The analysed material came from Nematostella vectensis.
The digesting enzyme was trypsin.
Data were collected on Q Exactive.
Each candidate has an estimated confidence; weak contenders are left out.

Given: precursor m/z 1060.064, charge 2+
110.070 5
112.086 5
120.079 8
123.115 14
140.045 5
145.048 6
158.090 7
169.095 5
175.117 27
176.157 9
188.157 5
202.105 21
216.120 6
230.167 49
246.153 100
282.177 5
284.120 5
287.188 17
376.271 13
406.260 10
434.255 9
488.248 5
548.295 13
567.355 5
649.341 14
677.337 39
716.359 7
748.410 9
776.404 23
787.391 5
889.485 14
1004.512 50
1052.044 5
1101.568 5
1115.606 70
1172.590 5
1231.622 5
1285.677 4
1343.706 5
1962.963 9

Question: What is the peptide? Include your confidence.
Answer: {"[TMT6plex]-GFNEVIDPALVNIFDAR": "99%"}

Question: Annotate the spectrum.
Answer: immonium R-NH3 112.086; immonium F 120.079; y1-NH3 158.090; internal PA 169.095; y1 175.117; intact tag 230.167; y2 246.153; internal PAL 282.177; internal DPA 284.120; b1 287.188; a2 406.260; b2 434.255; b3 548.295; a4 649.341; b4 677.337; a5 748.410; b5 776.404; b6 889.485; b7 1004.512; b8 1101.568; y10 1115.606; b9 1172.590; b10 1285.677; y12 1343.706

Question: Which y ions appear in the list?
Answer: y1, y2, y10 and y12.

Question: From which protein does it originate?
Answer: HECT-type E3 ubiquitin transferase (NEMVEDRAFT_v1g33527, A7RG94), residues 195 to 211.